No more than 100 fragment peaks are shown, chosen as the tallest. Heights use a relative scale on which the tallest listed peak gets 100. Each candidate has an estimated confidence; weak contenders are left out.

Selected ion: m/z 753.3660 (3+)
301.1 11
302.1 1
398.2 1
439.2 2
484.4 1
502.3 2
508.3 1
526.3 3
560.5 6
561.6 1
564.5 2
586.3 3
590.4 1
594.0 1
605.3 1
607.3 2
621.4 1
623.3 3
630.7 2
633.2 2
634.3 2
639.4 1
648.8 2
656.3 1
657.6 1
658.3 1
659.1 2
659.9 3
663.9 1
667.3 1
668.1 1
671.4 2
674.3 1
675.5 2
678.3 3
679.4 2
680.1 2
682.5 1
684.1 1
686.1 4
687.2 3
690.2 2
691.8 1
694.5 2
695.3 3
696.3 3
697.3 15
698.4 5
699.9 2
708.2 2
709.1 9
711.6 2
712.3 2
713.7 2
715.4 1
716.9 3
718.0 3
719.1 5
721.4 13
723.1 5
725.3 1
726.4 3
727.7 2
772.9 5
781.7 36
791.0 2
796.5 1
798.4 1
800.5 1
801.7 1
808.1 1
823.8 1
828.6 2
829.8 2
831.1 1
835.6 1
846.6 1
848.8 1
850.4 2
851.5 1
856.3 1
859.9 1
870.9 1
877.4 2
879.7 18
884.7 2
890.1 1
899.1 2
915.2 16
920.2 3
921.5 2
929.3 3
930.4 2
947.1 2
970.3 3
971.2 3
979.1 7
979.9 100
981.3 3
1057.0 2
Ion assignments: 301.1 is y3 +PGQ | 697.3 is y7 | 929.3 is b9 | 781.7 is b14²⁺ | 879.7 is b16²⁺ +PV | 915.2 is b17²⁺ +A | 979.9 is b18²⁺ +E | 698.4 is y7+i
Ranked matches:
* HTHGGPENVKFEEVPVAEPGQ	0.99
PTMs: none
Elemental formula: C99H148N28O33
Monoisotopic mass: 2257.0764 Da
Precursor error: -0.1 ppm
Specificity: one end was not made by the enzyme

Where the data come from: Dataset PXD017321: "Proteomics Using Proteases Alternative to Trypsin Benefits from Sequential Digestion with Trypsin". The sample was prepared from Schizosaccharomyces pombe OY26. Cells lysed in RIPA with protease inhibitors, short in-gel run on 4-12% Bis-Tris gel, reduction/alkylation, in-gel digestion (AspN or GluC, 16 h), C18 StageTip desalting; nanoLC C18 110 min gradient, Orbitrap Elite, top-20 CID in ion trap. The sample: strain: oy26; material: whole cell lysate; extract: in-gel digest with AspN. Proteolysis: Asp-N. Fragmentation: CID; instrument: LTQ Orbitrap Elite. Expect fragment mass errors of up to 0.5 m/z.